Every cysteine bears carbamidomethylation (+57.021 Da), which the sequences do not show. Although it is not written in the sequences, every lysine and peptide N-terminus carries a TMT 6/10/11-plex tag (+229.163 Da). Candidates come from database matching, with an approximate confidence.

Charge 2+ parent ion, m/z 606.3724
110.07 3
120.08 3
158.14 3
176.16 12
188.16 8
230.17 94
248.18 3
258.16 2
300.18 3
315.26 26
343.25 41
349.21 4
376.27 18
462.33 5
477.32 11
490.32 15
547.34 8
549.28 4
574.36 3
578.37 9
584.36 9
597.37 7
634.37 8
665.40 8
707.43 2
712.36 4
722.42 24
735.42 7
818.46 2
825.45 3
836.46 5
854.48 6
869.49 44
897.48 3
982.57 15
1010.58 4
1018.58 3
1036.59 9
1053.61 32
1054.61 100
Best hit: LFGSTTK - 99%
Chemical formula: C50[13C]8H96N10[15N]2O15 | Monoisotopic mass: 1210.7327 Da | Matched intensity: 59% | Backbone bonds with an ion: 6 of 6 | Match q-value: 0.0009 | Source protein: Endothelin-converting enzyme 1 (NEMVEDRAFT_v1g105766, A7S632) | Protein's organism: Nematostella vectensis
Ion assignments: 120.08 = Imm-F; 230.17 = whole tag; 315.26 = a1; 343.25 = b1; 376.27 = y1; 462.33 = a2; 477.32 = y2; 490.32 = b2; 547.34 = b3; 578.37 = y3; 597.37 = precursor-18^2; 634.37 = b4; 665.40 = y4; 707.43 = a5; 722.42 = y5; 735.42 = b5; 818.46 = b6-18; 836.46 = b6; 869.49 = y6

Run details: Sample species: Nematostella vectensis. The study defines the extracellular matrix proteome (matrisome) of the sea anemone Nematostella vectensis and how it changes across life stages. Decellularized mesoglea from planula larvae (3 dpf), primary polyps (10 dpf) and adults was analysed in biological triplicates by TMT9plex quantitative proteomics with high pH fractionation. Recorded for this sample: material: decellularized mesoglea (extracellular matrix). For digestion, trypsin was used. Recorded on Q Exactive.